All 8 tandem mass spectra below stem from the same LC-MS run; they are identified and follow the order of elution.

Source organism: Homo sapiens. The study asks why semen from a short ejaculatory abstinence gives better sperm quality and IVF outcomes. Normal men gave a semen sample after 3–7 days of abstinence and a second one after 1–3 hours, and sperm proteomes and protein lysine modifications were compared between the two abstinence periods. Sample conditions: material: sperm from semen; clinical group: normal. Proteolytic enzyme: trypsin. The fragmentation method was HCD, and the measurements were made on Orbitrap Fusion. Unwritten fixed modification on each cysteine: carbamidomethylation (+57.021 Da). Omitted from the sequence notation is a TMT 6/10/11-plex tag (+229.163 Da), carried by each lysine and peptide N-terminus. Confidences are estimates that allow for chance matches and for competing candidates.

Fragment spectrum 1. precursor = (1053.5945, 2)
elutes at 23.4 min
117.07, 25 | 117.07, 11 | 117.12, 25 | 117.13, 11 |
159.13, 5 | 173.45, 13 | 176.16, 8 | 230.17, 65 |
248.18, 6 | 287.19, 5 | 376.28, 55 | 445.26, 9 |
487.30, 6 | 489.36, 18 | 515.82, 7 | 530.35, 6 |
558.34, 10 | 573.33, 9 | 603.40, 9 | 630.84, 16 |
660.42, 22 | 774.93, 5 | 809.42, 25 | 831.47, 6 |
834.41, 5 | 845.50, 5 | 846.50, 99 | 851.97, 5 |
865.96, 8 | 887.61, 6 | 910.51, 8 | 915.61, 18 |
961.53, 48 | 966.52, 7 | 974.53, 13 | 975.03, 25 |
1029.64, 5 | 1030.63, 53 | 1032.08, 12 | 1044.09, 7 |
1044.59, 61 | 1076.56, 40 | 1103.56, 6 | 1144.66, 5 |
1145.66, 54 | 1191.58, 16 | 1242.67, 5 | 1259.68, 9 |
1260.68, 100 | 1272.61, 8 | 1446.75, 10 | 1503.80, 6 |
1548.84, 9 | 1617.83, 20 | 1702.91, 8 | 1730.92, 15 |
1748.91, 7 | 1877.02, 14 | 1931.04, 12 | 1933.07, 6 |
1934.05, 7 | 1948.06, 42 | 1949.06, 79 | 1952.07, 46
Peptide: GGTLKDDDWGNIK, 0.99
Mods: only the fixed ones | Elemental formula: C85[13C]12H155N20[15N]3O28 | Calculated monoisotopic mass: 2105.1726 Da | Stretches of unproven order: G2-T3
Labelled peaks: whole tag = 230.17, b1 = 287.19, y1 = 376.28, b3 = 445.26, y2 = 489.36, b6^2 = 515.82, a4 = 530.35, b4 = 558.34, b7^2 = 573.33, y3 = 603.40, b8^2 = 630.84, y4 = 660.42, y9^2 = 774.93, b11^2 = 809.42, y10^2 = 831.47, y5 = 846.50, b12^2 = 865.96, a5 = 887.61, y12^2 = 910.51, b5 = 915.61, y6 = 961.53, b6 = 1030.63, precursor-H2O^2 = 1044.59, y7 = 1076.56, b7 = 1145.66, y8 = 1191.58, b8-H2O = 1242.67, b8 = 1260.68, b9 = 1446.75, b10 = 1503.80, y9 = 1548.84, b11 = 1617.83, a12 = 1702.91, b12 = 1730.92

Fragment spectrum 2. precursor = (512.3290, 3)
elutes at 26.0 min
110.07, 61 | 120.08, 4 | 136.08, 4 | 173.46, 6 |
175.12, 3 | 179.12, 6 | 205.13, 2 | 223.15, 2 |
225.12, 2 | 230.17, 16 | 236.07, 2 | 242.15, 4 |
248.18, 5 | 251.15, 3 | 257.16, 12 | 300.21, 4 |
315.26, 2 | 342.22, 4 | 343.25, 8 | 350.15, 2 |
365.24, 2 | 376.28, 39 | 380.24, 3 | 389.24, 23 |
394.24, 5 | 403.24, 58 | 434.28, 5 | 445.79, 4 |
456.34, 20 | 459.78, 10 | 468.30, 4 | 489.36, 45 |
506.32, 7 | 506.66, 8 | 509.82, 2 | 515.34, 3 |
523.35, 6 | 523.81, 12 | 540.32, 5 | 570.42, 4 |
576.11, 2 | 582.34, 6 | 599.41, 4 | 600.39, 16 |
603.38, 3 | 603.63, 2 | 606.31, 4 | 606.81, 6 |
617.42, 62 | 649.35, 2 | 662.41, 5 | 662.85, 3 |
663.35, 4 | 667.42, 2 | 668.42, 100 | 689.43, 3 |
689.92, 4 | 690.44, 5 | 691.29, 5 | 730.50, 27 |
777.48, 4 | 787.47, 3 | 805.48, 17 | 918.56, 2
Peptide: LLPDHLQLK, 0.99
Mods: only the fixed ones | Elemental formula: C66[13C]8H125N15[15N]2O17 | Calculated monoisotopic mass: 1533.9648 Da | Stretches of unproven order: P3-D4
Labelled peaks: H immonium = 110.07, int(HL-CO) = 223.15, whole tag = 230.17, int(LQ) = 242.15, int(HL) = 251.15, a1 = 315.26, b1 = 343.25, int(PDH) = 350.15, y1 = 376.28, b5-H2O^2 = 394.24, b5^2 = 403.24, y5^2 = 434.28, b2 = 456.34, b6^2 = 459.78, y2 = 489.36, precursor-H2O^3 = 506.32, precursor-NH3^3 = 506.66, b7^2 = 523.81, y7^2 = 540.32, y3-H2O = 599.41, y3-NH3 = 600.39, y3 = 617.42, b4 = 668.42, y4 = 730.50, a5 = 777.48, b5-H2O = 787.47, b5 = 805.48, b6 = 918.56

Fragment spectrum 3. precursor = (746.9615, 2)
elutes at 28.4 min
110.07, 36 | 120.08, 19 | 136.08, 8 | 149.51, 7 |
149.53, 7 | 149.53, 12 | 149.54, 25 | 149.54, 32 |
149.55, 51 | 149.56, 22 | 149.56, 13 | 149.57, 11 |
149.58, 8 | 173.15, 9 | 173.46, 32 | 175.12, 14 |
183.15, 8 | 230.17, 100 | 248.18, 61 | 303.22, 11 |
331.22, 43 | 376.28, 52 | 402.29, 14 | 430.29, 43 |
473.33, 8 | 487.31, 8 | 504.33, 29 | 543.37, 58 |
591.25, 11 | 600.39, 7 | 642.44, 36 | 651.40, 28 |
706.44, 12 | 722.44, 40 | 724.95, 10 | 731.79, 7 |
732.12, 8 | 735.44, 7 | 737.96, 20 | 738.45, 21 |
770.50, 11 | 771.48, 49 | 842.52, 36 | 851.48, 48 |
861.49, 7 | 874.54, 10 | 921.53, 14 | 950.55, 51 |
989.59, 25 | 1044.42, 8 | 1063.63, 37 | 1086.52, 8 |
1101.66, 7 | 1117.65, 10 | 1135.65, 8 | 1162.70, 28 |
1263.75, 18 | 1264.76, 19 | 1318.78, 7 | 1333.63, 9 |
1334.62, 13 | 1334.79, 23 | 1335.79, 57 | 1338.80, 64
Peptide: TVLVEAFQK, 0.99
Mods: only the fixed ones | Elemental formula: C64[13C]8H119N13[15N]2O18 | Calculated monoisotopic mass: 1491.9067 Da | Stretches of unproven order: none
Labelled peaks: F immonium = 120.08, whole tag = 230.17, a1 = 303.22, b1 = 331.22, y1 = 376.28, a2 = 402.29, b2 = 430.29, y2-NH3 = 487.31, y2 = 504.33, b3 = 543.37, b4 = 642.44, y3 = 651.40, y4 = 722.44, precursor-H2O^2 = 737.96, precursor-NH3^2 = 738.45, b5 = 771.48, b6 = 842.52, y5 = 851.48, y6 = 950.55, b7 = 989.59, y7 = 1063.63, b8 = 1117.65, y8 = 1162.70

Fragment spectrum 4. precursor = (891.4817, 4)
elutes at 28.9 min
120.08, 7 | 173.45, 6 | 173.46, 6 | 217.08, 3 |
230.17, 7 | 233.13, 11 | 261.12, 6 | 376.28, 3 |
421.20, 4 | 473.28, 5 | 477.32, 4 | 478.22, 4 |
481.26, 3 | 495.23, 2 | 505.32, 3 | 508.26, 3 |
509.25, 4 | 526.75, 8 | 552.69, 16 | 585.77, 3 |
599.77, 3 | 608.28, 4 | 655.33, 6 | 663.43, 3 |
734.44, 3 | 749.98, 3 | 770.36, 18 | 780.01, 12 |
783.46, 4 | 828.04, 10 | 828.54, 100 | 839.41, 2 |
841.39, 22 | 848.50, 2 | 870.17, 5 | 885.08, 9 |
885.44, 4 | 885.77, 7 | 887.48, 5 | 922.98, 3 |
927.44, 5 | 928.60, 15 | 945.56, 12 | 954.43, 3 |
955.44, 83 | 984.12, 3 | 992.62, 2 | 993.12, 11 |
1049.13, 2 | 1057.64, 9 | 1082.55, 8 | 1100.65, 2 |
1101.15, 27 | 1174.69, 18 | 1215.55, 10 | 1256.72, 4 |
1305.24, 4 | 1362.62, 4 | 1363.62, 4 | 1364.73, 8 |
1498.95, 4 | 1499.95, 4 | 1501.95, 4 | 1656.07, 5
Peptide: DYFDANPYFSEESLPPIKKEEK, 0.99
Mods: only the fixed ones | Elemental formula: C154[13C]16H256N30[15N]4O48 | Calculated monoisotopic mass: 3561.9054 Da | Stretches of unproven order: D1-Y2, P7-Y8, P16-E20
Labelled peaks: F immonium = 120.08, int(SE) = 217.08, whole tag = 230.17, int(PY-CO) = 233.13, int(PY) = 261.12, y1 = 376.28, int(PYFS) = 495.23, y2 = 505.32, b2 = 508.26, y8^3 = 552.69, b3 = 655.33, y13^3 = 734.44, b4 = 770.36, y7^2 = 780.01, y14^3 = 783.46, y8^2 = 828.54, b5 = 841.39, y16^3 = 870.17, y9^2 = 885.08, a6 = 927.44, y10^2 = 928.60, b6 = 955.44, y11-H2O^2 = 984.12, y11^2 = 993.12, y12-NH3^2 = 1049.13, y12^2 = 1057.64, y13^2 = 1101.15, y14^2 = 1174.69, b8 = 1215.55, b9 = 1362.62, b9 M+1 = 1363.62, y8 = 1656.07

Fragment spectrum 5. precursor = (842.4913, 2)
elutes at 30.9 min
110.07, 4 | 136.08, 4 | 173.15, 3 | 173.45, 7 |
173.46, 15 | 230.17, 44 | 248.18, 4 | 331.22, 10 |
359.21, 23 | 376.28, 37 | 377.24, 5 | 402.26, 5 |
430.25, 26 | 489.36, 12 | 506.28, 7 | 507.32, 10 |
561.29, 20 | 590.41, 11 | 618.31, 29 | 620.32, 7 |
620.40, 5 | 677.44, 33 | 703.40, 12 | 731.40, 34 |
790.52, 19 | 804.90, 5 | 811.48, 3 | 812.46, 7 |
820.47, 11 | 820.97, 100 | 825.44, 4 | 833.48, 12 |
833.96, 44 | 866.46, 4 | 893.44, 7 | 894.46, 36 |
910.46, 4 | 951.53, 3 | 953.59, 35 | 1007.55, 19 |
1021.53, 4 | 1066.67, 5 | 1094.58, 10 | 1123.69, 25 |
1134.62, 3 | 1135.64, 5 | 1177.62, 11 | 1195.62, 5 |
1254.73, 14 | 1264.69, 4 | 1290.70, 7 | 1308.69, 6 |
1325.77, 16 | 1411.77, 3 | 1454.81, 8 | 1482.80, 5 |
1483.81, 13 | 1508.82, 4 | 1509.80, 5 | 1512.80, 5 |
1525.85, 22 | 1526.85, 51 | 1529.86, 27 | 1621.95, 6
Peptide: EAMGIYISTLK, 0.99
Mods: only the fixed ones | Elemental formula: C71[13C]8H132N14[15N]2O21S | Calculated monoisotopic mass: 1682.9683 Da | Stretches of unproven order: none
Labelled peaks: Y immonium = 136.08, whole tag = 230.17, a1 = 331.22, b1 = 359.21, y1 = 376.28, a2 = 402.26, b2 = 430.25, y2 = 489.36, b3 = 561.29, y3 = 590.41, b4 = 618.31, y4 = 677.44, a5 = 703.40, b5 = 731.40, y5 = 790.52, precursor-H2O^2 = 833.48, a6 = 866.46, b6 = 894.46, y6 = 953.59, b7 = 1007.55, y7 = 1066.67, b8 = 1094.58, y8 = 1123.69, b9-H2O = 1177.62, b9 = 1195.62, y9 = 1254.73, b10-H2O = 1290.70, y10 = 1325.77

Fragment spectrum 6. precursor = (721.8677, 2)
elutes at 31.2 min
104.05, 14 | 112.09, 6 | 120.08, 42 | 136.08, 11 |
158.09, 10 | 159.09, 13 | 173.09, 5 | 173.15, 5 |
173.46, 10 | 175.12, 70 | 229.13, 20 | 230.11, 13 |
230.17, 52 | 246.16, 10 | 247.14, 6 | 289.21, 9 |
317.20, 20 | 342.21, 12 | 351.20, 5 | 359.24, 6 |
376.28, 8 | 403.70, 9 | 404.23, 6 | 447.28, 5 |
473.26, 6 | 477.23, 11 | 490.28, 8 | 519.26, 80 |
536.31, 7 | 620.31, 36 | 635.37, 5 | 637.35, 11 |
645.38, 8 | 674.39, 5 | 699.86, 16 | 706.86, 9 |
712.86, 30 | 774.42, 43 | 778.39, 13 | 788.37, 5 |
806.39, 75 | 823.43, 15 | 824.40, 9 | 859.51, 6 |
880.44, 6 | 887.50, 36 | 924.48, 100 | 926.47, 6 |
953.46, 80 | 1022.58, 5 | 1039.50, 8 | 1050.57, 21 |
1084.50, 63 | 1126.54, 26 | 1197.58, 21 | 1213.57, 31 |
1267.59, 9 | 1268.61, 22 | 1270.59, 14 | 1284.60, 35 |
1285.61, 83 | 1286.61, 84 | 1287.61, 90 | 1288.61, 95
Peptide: SSDTWFMLAR, 0.99
Mods: only the fixed ones | Elemental formula: C62[13C]4H100N15[15N]O18S | Calculated monoisotopic mass: 1441.7227 Da | Stretches of unproven order: none
Labelled peaks: M immonium = 104.05, R-NH3 immonium = 112.09, F immonium = 120.08, y1-NH3 = 158.09, W immonium = 159.09, y1 = 175.12, y2-NH3 = 229.13, whole tag = 230.17, y2 = 246.16, a1 = 289.21, b1 = 317.20, y3-NH3 = 342.21, y3 = 359.24, b2 = 404.23, y4-NH3 = 473.26, y4 = 490.28, b3 = 519.26, b4 = 620.31, y5 = 637.35, precursor-H2O^2 = 712.86, a5 = 778.39, b5-H2O = 788.37, b5 = 806.39, y6 = 823.43, y7 = 924.48, b6 = 953.46, y8 = 1039.50, b7 = 1084.50, y9 = 1126.54, b8 = 1197.58

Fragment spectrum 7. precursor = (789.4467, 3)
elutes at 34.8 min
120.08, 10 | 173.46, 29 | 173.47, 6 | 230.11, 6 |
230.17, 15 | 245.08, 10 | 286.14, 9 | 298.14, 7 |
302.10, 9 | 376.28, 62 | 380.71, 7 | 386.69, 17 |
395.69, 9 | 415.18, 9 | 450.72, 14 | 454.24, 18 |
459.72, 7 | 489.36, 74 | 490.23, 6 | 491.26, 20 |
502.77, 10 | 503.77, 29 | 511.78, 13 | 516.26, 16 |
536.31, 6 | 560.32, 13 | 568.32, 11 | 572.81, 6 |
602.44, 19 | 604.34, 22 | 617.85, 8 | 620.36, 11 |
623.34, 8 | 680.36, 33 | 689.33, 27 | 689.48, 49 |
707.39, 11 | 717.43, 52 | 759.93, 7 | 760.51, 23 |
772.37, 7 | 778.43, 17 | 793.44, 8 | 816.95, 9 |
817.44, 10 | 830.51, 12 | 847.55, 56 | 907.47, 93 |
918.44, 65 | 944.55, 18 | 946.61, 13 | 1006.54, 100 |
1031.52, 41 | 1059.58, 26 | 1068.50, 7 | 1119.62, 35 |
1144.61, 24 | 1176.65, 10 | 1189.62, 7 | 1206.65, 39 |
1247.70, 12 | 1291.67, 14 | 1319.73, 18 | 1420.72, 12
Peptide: NLYSAEVIGDEVSASLIK, 0.99
Mods: only the fixed ones | Elemental formula: C100[13C]8H178N22[15N]2O34 | Calculated monoisotopic mass: 2365.3146 Da | Stretches of unproven order: N1-Y3
Labelled peaks: whole tag = 230.17, int(DE) = 245.08, int(IGD) = 286.14, int(GDE) = 302.10, y1 = 376.28, int(IGDE) = 415.18, y2 = 489.36, y3 = 602.44, b3 = 620.36, y4 = 689.48, b4 = 707.39, y5 = 760.51, b5 = 778.43, y6-NH3 = 830.51, y6 = 847.55, b6 = 907.47, y7 = 946.61, b7 = 1006.54, b8 = 1119.62, b9 = 1176.65, y10 = 1247.70, b10 = 1291.67, b11 = 1420.72

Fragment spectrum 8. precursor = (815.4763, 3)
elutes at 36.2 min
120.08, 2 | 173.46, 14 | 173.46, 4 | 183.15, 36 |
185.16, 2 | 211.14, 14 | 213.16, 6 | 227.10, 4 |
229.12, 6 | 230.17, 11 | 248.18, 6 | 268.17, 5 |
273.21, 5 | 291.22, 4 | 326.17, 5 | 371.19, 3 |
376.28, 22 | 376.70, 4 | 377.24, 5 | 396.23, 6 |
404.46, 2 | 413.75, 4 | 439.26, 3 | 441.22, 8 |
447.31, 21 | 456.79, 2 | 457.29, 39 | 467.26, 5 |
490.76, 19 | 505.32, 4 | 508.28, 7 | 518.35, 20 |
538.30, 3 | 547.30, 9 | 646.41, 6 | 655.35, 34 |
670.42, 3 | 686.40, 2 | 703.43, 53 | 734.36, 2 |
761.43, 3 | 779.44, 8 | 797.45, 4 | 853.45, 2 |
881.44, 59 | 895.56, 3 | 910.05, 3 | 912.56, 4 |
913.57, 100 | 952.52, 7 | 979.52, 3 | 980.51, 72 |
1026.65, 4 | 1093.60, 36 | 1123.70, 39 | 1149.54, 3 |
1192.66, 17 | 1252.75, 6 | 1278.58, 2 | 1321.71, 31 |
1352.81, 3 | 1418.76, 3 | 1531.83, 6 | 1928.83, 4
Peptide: FMFPEVIVEPIPIGQAAK, 0.99
Mods: only the fixed ones | Elemental formula: C111[13C]8H188N22[15N]2O28S | Calculated monoisotopic mass: 2443.3955 Da | Stretches of unproven order: P4-E5, P12-I13
Labelled peaks: F immonium = 120.08, int(PI-CO) = 183.15, int(VI-CO) = 185.16, int(PI) = 211.14, int(VI) = 213.16, int(PE) = 227.10, int(EV) = 229.12, whole tag = 230.17, int(PIG) = 268.17, int(PEV) = 326.17, y1 = 376.28, b1 = 377.24, int(PIGQ) = 396.23, int(PEVI) = 439.26, y2 = 447.31, y7^2 = 457.29, int(PIGQA) = 467.26, y8-NH3^2 = 505.32, b2 = 508.28, y3 = 518.35, int(PIGQAA) = 538.30, y4 = 646.41, b3 = 655.35, y5-NH3 = 686.40, y5 = 703.43, a5 = 853.45, b5 = 881.44, y7 = 913.57, a6 = 952.52, b6 = 980.51, y8 = 1026.65, b7 = 1093.60, y9 = 1123.70, b8 = 1192.66, y10 = 1252.75, b9 = 1321.71, b10 = 1418.76, b11 = 1531.83